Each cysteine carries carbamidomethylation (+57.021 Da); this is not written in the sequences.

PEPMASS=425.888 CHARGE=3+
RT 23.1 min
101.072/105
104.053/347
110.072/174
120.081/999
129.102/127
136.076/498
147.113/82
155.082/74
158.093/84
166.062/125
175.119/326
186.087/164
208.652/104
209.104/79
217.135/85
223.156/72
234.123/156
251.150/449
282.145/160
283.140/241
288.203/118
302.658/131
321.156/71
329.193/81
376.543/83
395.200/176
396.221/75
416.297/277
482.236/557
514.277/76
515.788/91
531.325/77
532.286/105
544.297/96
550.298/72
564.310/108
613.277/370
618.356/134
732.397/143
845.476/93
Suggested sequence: IHPTTIMSGYR
Reliability: very strong
Formula: C56H90N16O16S
Bond coverage: 6 of 10
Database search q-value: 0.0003
Protein match: T-complex protein 1 subunit alpha (EmuJ_000826700, A0A068YEM2)
Organism: Echinococcus multilocularis
Neutral mass: 1274.642 Da
Residues whose order the peaks leave open: I1-H2, P3-T5, G9-Y10
Ion assignments:
| m/z | ion |
|---|---|
| 175.119 | y1 |
| 395.200 | y3 |
| 482.236 | y4 |
| 613.277 | y5 |
| 251.150 | b2 |
| 550.298 | b5 |
| 158.093 | y1-NH3 |
| 321.156 | y2-NH3 |
| 532.286 | b5-H2O |
| 223.156 | a2 |
| 104.053 | immonium M |
| 110.072 | immonium H |
| 136.076 | immonium Y |
Looks chimeric with: FPGQLNSDLRK (3+), giving y1 147.113, y3 416.297, y4 531.325, y5 618.356, y6 732.397

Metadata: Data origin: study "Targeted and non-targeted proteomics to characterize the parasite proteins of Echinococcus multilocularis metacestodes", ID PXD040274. Organism: Echinococcus multilocularis. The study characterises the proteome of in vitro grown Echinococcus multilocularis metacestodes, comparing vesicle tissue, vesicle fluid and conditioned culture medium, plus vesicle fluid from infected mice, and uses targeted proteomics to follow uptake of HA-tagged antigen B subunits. Conditions of this sample: material: metacestode vesicle tissue; method: nanoLC C18, Q Exactive, data-dependent label-free. Proteolytic enzyme: trypsin. Fragmentation used: HCD.